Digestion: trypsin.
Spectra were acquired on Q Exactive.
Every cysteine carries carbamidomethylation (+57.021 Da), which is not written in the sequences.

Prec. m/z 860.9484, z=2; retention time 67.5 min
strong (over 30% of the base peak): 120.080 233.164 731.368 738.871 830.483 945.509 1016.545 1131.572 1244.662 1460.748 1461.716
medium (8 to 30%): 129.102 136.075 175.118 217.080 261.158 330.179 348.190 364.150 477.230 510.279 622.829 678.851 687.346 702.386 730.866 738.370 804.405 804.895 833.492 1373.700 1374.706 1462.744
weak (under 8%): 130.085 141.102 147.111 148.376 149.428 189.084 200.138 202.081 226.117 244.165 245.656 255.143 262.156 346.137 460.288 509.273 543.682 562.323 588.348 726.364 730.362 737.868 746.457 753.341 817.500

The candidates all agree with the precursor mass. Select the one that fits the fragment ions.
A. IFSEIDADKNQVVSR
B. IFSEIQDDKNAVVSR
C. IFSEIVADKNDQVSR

Answer: A

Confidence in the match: 0.99
Assigned peaks:
m/z 1131.572: y10
m/z 1016.545: y9
m/z 830.483: y7
m/z 233.164: a2
m/z 1460.748: y13
m/z 1244.662: y11
m/z 120.080: Imm-F
m/z 945.509: y8
m/z 261.158: b2
m/z 175.118: y1
m/z 217.080: SE internal
m/z 477.230: b4
m/z 702.386: y6
m/z 330.179: b3-H2O
m/z 730.866: y13 2+
m/z 804.405: y14 2+
m/z 1374.706: y12 M+1
m/z 1373.700: y12
m/z 622.829: y11 2+
m/z 678.851: y12-NH3 2+
m/z 364.150: FSE internal
m/z 348.190: b3
m/z 687.346: y12 2+
m/z 588.348: y5
m/z 730.362: b13 2+
m/z 262.156: y2
m/z 346.137: FSE-H2O internal
m/z 460.288: y4
m/z 189.084: SE-CO internal